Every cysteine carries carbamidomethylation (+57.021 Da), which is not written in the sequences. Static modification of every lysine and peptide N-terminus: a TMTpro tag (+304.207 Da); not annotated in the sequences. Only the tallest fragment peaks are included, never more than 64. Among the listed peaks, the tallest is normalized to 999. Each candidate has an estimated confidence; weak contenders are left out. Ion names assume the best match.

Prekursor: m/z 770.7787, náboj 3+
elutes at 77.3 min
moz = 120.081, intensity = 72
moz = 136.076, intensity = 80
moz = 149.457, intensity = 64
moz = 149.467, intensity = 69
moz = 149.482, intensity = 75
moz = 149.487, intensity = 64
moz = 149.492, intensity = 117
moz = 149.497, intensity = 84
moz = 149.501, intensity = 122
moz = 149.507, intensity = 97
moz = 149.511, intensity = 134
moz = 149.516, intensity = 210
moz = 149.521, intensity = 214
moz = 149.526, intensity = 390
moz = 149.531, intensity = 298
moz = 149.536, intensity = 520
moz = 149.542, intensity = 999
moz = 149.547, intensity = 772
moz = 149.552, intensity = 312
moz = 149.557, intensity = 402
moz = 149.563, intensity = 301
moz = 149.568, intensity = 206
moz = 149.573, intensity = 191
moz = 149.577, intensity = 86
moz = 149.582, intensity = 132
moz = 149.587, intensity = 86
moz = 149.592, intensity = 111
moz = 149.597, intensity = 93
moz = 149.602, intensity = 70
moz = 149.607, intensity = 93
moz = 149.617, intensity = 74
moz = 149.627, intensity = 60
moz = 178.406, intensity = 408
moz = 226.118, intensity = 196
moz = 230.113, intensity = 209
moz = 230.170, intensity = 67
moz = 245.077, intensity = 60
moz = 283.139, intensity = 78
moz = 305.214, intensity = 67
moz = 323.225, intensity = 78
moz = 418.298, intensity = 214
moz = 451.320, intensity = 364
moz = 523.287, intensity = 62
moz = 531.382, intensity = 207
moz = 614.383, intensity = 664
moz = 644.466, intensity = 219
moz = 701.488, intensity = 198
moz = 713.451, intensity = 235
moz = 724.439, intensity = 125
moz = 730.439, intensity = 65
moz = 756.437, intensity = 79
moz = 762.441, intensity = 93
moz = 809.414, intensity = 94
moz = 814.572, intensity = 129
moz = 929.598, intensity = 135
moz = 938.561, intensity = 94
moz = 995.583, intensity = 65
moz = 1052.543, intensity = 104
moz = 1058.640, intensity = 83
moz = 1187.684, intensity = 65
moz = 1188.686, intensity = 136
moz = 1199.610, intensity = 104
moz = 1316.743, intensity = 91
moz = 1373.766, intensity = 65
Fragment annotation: 451.32 y1 +K, 614.38 y2 +Y, 713.45 y3 +V, 938.56 y5 +PQ, 995.58 y6 +G, 418.30 b1 +I, 531.38 b2 +L, 644.47 b3 +I, 701.49 b4 +G, 814.57 b5 +I, 929.60 b6 +D, 1058.64 b7 +E, 1187.68 b8 +E, 283.14 internal-QGP, 136.08 imm(Y), 305.21 whole tag
Proposed peptide: ILIGIDEEQGPQVYK [very high, 99%]
Theoretical neutral mass: 2309.3128 Da
Mass error: +0.6 ppm
Intensity explained: 25%
Cleavages seen: 13 of 14
Protein match: Proteasome subunit alpha type-6 (PSMA6, P60900)
Taxon: Homo sapiens
Neutral mass: 2309.314 Da
Peptide ends: one end was not made by the enzyme

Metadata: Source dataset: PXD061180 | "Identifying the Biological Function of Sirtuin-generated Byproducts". Biological source: Homo sapiens. Enzyme: trypsin. Instrument: Orbitrap Fusion Lumos; fragmentation: HCD.